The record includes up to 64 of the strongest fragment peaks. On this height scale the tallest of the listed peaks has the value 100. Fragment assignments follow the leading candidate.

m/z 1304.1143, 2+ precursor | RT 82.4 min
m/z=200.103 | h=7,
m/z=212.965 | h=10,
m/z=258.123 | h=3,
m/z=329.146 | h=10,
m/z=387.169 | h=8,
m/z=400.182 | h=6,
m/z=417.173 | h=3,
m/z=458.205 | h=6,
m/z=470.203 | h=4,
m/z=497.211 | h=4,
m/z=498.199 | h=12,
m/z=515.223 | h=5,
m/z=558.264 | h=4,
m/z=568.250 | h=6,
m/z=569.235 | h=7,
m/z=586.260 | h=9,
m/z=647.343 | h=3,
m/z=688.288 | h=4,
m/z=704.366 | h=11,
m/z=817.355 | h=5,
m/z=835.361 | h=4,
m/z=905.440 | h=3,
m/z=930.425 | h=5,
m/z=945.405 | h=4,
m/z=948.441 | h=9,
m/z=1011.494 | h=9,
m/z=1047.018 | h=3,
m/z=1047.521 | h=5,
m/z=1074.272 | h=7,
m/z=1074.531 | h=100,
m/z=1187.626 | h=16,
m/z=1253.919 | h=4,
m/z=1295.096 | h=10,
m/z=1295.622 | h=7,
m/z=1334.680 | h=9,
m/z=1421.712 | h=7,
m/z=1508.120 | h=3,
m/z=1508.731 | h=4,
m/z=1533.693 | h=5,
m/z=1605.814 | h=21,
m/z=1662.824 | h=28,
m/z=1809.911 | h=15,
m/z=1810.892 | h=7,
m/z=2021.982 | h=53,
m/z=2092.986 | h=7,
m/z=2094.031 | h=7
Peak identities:
647.34: y7
704.37: y8
1074.53: y11
1187.63: y12
1334.68: y13
1421.71: y14
1508.73: y15
1605.81: y16
1662.82: y17
1809.91: y18
905.44: y18^2+
2021.98: y20
1011.49: y20^2+
2092.99: y21
1047.02: y21^2+
200.10: b2
329.15: b3
515.22: b4
586.26: b5
945.41: b8
1533.69: b14
497.21: b4-H2O
498.20: b4-NH3
568.25: b5-H2O
569.24: b5-NH3
558.26: a5
1295.10: precursor-H2O^2+
1295.62: precursor-NH3^2+
258.12: internal-WA
417.17: internal-PDFG
458.21: internal-AEWA
470.20: internal-WAPD
1047.52: y21^2+ isotope
Peptide candidates:
1. QAEWAPDFGPSSFIPSWGATATGAR (firm)
Modified residues: none
Molecular formula: C119H167N31O36
Monoisotopic mass: 2606.2190 Da
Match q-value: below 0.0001
From protein: Formimidoyltransferase-cyclodeaminase (FTCD, A0A3Q1MBB6)
Location: 239-263
Order taken from the database: Q1-A2, P6-D7, P15-W17, A19-R25

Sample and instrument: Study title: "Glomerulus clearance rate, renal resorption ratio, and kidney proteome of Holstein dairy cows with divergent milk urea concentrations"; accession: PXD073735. The analysed material came from Bos taurus. The sample: strain: German Holstein; material: kidney cortex and medulla; medium: total mixed ration, 15% crude protein. The peptides come from proteins digested with trypsin. The peptides were measured on Q Exactive HF.